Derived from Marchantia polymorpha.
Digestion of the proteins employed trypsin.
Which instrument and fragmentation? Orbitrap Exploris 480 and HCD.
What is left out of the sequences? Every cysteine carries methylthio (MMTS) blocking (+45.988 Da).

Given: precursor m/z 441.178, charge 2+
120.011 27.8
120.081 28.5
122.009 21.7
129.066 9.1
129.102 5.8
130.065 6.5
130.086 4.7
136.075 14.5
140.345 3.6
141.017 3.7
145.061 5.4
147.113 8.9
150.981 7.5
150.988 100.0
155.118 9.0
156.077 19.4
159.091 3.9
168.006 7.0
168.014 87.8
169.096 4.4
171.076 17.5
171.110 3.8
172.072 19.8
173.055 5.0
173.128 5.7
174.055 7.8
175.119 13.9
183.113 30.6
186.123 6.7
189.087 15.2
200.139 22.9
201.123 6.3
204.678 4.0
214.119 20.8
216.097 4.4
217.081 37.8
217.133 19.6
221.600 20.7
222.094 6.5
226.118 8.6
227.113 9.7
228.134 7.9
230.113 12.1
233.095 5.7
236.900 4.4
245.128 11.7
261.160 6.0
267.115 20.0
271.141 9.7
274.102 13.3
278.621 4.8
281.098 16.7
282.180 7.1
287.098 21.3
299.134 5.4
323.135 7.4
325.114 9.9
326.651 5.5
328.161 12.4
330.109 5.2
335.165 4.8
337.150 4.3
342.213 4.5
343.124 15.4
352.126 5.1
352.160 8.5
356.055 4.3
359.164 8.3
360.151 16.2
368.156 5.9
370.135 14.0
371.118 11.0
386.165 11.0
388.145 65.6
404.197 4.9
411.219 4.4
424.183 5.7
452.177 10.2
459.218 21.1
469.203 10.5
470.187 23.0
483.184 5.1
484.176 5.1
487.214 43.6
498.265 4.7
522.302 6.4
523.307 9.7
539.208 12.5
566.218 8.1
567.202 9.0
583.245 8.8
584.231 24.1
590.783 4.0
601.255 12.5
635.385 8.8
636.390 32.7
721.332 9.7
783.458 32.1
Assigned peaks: 168.014 y1 | 189.087 a2 | 217.081 b2 | 271.141 int GNV | 274.102 b3 | 281.098 y2 | 287.098 int DGN | 328.161 int NVN | 360.151 a4 | 370.135 b4-H2O | 371.118 b4-NH3 | 386.165 int DGNV | 388.145 b4 | 459.218 a5 | 469.203 b5-H2O | 470.187 b5-NH3 | 487.214 b5 | 583.245 b6-H2O | 584.231 b6-NH3 | 601.255 b6
First choice: TDGNVNLC
ID confidence: 99%
Monoisotopic mass: 880.3419 Da
Backbone bonds with an ion: 6 of 7
Precursor neutral mass: 880.341 Da